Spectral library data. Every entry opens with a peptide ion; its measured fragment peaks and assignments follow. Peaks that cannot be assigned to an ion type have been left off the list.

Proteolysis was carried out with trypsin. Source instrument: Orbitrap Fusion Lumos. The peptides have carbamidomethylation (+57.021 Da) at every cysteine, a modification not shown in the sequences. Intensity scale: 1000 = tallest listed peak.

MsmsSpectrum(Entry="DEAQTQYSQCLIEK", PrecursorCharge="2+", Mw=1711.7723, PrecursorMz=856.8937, peak_list=[
    (245.076, 1000, "b2+"),
    (1040.506, 635, "y8+"),
    (877.443, 617, "y7+"),
    (217.081, 506, "a2+"),
    (1269.610, 429, "y10+"),
    (316.113, 357, "b3+"),
    (276.155, 290, "y2+"),
    (662.355, 284, "y5+"),
    (258.145, 250, "y2-H2O+"),
    (1168.564, 229, "y9+"),
    (389.239, 225, "y3+"),
    (200.102, 203, "int. AQ"),
    (1151.542, 198, "y9-NH3+"),
    (230.113, 169, "int. QT"),
    (502.323, 168, "y4+"),
    (101.071, 157, "immonium Q"),
    (147.113, 139, "y1+"),
    (376.129, 122, "int. SQC"),
    (545.221, 121, "b5+"),
    (212.103, 114, "int. QT-H2O"),
    (489.212, 107, "int. SQCL"),
    (527.206, 104, "b5-H2O+"),
    (790.419, 103, "y6+"),
    (444.172, 99, "b4+"),
    (274.122, 98, "int. CL"),
    (129.102, 86, "y1-H2O+"),
    (773.390, 81, "y6-NH3+"),
    (130.086, 74, "y1-NH3+"),
    (1379.662, 72, "y11-H2O+"),
    (298.102, 65, "b3-H2O+"),
    (387.204, 64, "int. CLI")
])
Assignment confidence: 99%

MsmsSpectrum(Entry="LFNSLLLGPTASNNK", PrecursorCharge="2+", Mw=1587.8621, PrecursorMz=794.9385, peak_list=[
    (788.391, 1000, "y8+"),
    (901.475, 571, "y9+"),
    (120.081, 500, "immonium F"),
    (1014.559, 445, "y10+"),
    (731.370, 343, "y7+"),
    (233.165, 333, "a2+"),
    (462.231, 298, "b4+"),
    (261.159, 238, "b2+"),
    (375.204, 149, "b3+"),
    (444.224, 146, "b4-H2O+"),
    (315.167, 125, "int. NSL"),
    (771.363, 122, "y8-NH3+")
])
Assignment confidence: 99%

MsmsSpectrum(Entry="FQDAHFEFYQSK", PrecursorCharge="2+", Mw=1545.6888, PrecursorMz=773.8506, peak_list=[
    (120.081, 1000, "immonium F"),
    (234.145, 663, "y2+"),
    (948.444, 593, "y7+"),
    (1022.435, 544, "b8+"),
    (875.367, 539, "b7+"),
    (1085.504, 539, "y8+"),
    (391.161, 439, "b3+"),
    (136.076, 397, "immonium Y"),
    (1271.567, 389, "y10+"),
    (1546.691, 371, "prec+"),
    (571.260, 359, "a5+"),
    (129.102, 346, "y1-H2O+"),
    (345.176, 334, "y3-NH3+"),
    (599.256, 330, "b5+"),
    (276.134, 312, "b2+"),
    (801.376, 306, "y6+"),
    (110.071, 294, "immonium H"),
    (672.334, 292, "y5+"),
    (147.113, 271, "y1+"),
    (1185.499, 250, "b9+"),
    (525.267, 241, "y4+"),
    (746.324, 225, "b6+"),
    (994.439, 220, "a8+"),
    (1156.538, 208, "y9+"),
    (344.192, 201, "y3-H2O+"),
    (362.203, 197, "y3+"),
    (324.130, 188, "int. DAH"),
    (1381.605, 185, "y11-H2O+"),
    (130.086, 182, "y1-NH3+"),
    (101.071, 163, "immonium Q"),
    (424.187, 157, "int. FEF"),
    (259.107, 155, "b2-NH3+"),
    (285.134, 151, "int. HF"),
    (216.134, 145, "y2-H2O+"),
    (244.092, 140, "int. QD")
])
Assignment confidence: 99%